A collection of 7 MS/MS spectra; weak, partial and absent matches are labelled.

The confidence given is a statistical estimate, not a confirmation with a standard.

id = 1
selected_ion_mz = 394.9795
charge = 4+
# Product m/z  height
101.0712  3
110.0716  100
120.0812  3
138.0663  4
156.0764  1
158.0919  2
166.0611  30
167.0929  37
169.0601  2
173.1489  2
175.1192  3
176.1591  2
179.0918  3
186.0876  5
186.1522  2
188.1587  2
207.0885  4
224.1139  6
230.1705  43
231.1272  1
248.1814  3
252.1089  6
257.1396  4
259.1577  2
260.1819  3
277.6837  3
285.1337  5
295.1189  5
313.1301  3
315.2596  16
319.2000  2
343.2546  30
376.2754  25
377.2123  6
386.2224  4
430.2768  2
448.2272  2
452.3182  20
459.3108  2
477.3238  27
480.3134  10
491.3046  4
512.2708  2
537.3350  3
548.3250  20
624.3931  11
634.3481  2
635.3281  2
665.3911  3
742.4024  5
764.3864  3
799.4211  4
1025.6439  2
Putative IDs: {"[TMT6plex]-LHGQLGH[Carbamidomethyl]GDK[TMT6plex]": "75%", "something else": "25%"}
Peak annotations: H immonium 110.0716, tag ion 230.1705, b1+ 343.2546, y1+ 376.2754, a2+ 452.3182, y3+ 548.3250, a1+ 315.2596, b2+ 480.3134, int. GH[Carbamidomethyl] 252.1089, int. GH[Carbamidomethyl]-CO 224.1139, int. GQ 186.0876, y4+ 742.4024, y5+ 799.4211, y2+ 491.3046, b4+ 665.3911, b3+ 537.3350, Q immonium 101.0712, int. GQ-CO 158.0919, y7-NH3++ 512.2708

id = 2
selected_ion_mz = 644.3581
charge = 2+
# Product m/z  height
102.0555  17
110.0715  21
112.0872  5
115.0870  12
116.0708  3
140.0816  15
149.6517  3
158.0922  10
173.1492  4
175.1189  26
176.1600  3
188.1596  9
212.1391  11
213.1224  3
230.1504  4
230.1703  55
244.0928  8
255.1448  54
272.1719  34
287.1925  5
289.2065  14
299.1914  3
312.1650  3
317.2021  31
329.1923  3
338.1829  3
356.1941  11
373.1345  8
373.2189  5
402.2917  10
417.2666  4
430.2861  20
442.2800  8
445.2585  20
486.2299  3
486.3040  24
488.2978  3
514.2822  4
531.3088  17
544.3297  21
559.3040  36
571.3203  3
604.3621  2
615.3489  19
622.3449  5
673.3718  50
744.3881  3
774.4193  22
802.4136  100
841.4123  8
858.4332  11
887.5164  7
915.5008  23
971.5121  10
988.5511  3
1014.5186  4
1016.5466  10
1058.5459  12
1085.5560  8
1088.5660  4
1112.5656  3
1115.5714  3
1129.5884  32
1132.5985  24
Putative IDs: {"[TMT6plex]-SINEEITPR": "99%"}
Calculated mass: 1286.7033 Da; Matched intensity: 67%; Bonds covered: 8 of 8; Organism: Homo sapiens; Order not shown by the fragments: none
Peak annotations: b5+ 802.4136, tag ion 230.1703, y2-NH3+ 255.1448, b4+ 673.3718, y2+ 272.1719, b1+ 317.2021, y1+ 175.1189, y4+ 486.3040, b6+ 915.5008, a5+ 774.4193, b3+ 544.3297, b2+ 430.2861, y5+ 615.3489, E immonium 102.0555, a1+ 289.2065, y7+ 858.4332, y3-NH3+ 356.1941, b7+ 1016.5466, y1-NH3+ 158.0922, y8+ 971.5121, a2+ 402.2917, int. NE 244.0928, y7-NH3+ 841.4123, int. NEE 373.1345, y3+ 373.2189, R-NH3 immonium 112.0872, a7+ 988.5511, y6+ 744.3881

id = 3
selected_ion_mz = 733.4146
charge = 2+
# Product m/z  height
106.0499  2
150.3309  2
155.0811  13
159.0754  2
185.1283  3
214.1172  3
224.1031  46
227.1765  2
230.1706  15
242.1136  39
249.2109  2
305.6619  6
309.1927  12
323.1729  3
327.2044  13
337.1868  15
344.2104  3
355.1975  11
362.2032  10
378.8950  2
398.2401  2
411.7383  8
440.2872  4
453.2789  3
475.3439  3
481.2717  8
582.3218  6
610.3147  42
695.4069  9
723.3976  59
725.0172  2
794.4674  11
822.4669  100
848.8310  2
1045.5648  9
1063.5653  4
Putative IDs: {"[TMT6plex]-NHEIVPGSLIAS": "99%"}
Calculated mass: 1464.8139 Da; Matched intensity: 81%; Bonds covered: 7 of 11; Organism: Homo sapiens; Order not shown by the fragments: P6-S8, L9-A11
Peak annotations: b5+ 822.4669, b4+ 723.3976, int. PGS-H2O 224.1031, b3+ 610.3147, int. PGS 242.1136, tag ion 230.1706, int. PG 155.0811, a5+ 794.4674, int. PGSL 355.1975, b8-H2O+ 1045.5648, a4+ 695.4069, b2+ 481.2717, a3+ 582.3218, b8+ 1063.5653, int. IA 185.1283, b1+ 344.2104, a2+ 453.2789, y2-H2O+ 159.0754, int. LI 227.1765, y1+ 106.0499

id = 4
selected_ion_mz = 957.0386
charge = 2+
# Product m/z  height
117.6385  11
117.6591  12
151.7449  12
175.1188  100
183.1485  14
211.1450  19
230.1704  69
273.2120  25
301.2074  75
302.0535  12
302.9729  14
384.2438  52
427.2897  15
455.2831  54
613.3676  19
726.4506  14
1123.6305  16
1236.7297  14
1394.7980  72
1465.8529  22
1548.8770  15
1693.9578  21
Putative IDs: {"[TMT6plex]-AM[Oxidation]APLSSGINLPLLDR": "90%"}
Calculated mass: 1912.0655 Da; Matched intensity: 80%; Bonds covered: 5 of 15; Organism: Homo sapiens; Order not shown by the fragments: M2-A3, P4-N10, P12-D15
Peak annotations: y1+ 175.1188, b1+ 301.2074, y13+ 1394.7980, tag ion 230.1704, b3-CH4SO+ 455.2831, b2-CH4SO+ 384.2438, a1+ 273.2120, y5+ 613.3676, int. PL 211.1450, b10-CH4SO+ 1123.6305, y15-CH4SO+ 1548.8770, y6+ 726.4506, int. PL-CO 183.1485

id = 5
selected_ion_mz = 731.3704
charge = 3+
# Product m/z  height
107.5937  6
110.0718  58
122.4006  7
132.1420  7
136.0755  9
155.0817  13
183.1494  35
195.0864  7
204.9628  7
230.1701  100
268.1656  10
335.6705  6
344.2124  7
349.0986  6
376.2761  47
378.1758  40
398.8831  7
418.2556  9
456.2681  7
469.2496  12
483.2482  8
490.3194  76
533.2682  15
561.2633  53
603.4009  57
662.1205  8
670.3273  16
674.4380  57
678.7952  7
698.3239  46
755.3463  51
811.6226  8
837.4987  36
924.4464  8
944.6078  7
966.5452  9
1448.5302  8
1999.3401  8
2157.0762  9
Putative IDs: {"[TMT6plex]-NGC[Carbamidomethyl]HGPIC[Carbamidomethyl]TEYAINK[TMT6plex]": "99%"}
Calculated mass: 2191.0920 Da; Matched intensity: 81%; Bonds covered: 11 of 14; Organism: Homo sapiens; Order not shown by the fragments: G2-C3, P6-I7, C8-T9
Peak annotations: tag ion 230.1701, y2+ 490.3194, H immonium 110.0718, y4+ 674.4380, y3+ 603.4009, b3+ 561.2633, b5+ 755.3463, y1+ 376.2761, b4+ 698.3239, b5++ 378.1758, y5+ 837.4987, a4+ 670.3273, a3+ 533.2682, int. GP 155.0817, int. GPI 268.1656, y6+ 966.5452, Y immonium 136.0755, b7++ 483.2482, b1+ 344.2124, int. HG 195.0864

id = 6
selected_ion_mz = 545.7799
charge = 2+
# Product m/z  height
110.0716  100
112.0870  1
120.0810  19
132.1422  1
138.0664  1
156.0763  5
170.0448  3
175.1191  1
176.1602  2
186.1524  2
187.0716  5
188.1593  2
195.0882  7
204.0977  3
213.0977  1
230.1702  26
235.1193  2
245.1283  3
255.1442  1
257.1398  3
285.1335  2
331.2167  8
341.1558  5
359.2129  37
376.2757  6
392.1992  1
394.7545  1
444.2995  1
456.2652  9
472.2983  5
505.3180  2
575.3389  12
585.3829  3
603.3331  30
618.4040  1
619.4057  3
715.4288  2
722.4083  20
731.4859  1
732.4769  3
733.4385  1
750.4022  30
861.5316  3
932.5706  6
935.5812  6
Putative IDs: {"[TMT6plex]-EPFFHGQ": "85%", "something else": "15%"}
Calculated mass: 1089.5446 Da; Matched intensity: 82%; Bonds covered: 5 of 6; Organism: Homo sapiens; Order not shown by the fragments: G6-Q7
Peak annotations: H immonium 110.0716, b1+ 359.2129, b3+ 603.3331, b4+ 750.4022, tag ion 230.1702, a4+ 722.4083, F immonium 120.0810, a3+ 575.3389, b2+ 456.2652, a1+ 331.2167, int. HG 195.0882, y2-NH3+ 187.0716, y3+ 341.1558, y2+ 204.0977, int. PF 245.1283, int. FH-CO 257.1398, int. FH 285.1335, int. PFF 392.1992

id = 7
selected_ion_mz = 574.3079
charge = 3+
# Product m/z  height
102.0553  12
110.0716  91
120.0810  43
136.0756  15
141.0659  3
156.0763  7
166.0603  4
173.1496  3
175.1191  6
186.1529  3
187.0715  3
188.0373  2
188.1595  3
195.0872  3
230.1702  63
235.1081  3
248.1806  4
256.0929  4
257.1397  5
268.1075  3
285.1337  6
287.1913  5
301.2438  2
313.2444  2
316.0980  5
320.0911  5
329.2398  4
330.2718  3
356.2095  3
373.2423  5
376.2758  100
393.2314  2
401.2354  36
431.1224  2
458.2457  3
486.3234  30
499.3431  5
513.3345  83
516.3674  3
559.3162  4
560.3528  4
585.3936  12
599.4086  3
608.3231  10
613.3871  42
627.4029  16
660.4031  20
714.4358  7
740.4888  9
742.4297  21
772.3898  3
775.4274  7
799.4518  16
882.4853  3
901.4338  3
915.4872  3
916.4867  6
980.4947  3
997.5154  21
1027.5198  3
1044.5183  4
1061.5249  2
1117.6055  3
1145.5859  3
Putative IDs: {"[TMT6plex]-GNLVEGM[Oxidation]DFHK[TMT6plex]": "99%"}
Calculated mass: 1719.9020 Da; Matched intensity: 79%; Bonds covered: 9 of 10; Organism: Homo sapiens; Order not shown by the fragments: L3-V4
Peak annotations: y1+ 376.2758, H immonium 110.0716, y2+ 513.3345, tag ion 230.1702, F immonium 120.0810, b4+ 613.3871, b2+ 401.2354, a3+ 486.3234, b5+ 742.4297, b8-CH4SO+ 997.5154, y3+ 660.4031, b6+ 799.4518, a4+ 585.3936, E immonium 102.0553, y4+ 775.4274, a5+ 714.4358, int. FH 285.1337, a2+ 373.2423, b1+ 287.1913, int. FH-CO 257.1397, int. GM[Oxidation]D 320.0911, b7-CH4SO+ 882.4853, y6-CH4SO+ 915.4872, int. EG 187.0715

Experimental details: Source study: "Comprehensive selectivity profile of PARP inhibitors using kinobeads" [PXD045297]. The sample was sourced from Homo sapiens. Kinobeads competition pull-down with PARP inhibitors (olaparib, talazoparib, niraparib) in a lysate mix of human cell lines and placenta, in a 9-point dose-response with TMT quantification. The aim is to find kinase off-targets of each inhibitor. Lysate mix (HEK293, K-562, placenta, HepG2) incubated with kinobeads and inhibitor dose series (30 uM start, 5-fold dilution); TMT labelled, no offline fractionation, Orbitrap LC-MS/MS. Proteins were proteolysed with trypsin.